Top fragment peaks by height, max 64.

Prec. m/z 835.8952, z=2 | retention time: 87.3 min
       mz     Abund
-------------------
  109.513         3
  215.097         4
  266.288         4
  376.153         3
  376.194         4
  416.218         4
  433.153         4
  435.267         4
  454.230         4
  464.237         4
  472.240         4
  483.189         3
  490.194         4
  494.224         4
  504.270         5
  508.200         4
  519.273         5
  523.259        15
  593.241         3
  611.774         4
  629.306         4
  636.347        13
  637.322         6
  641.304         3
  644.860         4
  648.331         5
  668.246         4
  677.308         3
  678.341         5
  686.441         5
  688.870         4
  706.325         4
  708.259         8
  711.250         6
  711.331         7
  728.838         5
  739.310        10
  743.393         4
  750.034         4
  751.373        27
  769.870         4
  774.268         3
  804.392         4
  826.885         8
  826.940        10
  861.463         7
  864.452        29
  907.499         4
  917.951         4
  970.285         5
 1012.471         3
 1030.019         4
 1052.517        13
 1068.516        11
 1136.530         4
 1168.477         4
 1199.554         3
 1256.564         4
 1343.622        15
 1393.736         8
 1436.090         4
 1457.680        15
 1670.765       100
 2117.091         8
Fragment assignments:
y3+ +SNR: 376.19
y4+ +F: 523.26
y5+ +I: 636.35
y6+ +D: 751.37
y7+ +L: 864.45
y9+ +GM: 1052.52
y10+ +M[Oxidation]: 1199.55
y11+ +G: 1256.56
y12+ +S: 1343.62
b5+: 472.24
y14-NH3++: 769.87
b5-H2O+: 454.23
precursor-H2O++: 826.89
Interpretation: DVLSGM[Oxidation]GMLDIFSNR, 0.80 or DVLSGMGM[Oxidation]LDIFSNR, 0.20
Too few site-determining ions to place the modification firmly.

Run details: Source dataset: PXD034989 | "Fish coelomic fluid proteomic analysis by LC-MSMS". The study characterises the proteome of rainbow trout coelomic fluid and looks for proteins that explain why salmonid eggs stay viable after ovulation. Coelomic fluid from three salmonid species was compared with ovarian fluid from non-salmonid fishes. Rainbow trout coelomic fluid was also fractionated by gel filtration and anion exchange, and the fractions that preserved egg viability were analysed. The proteins were cleaved with trypsin. Instrument for these spectra: timsTOF Pro.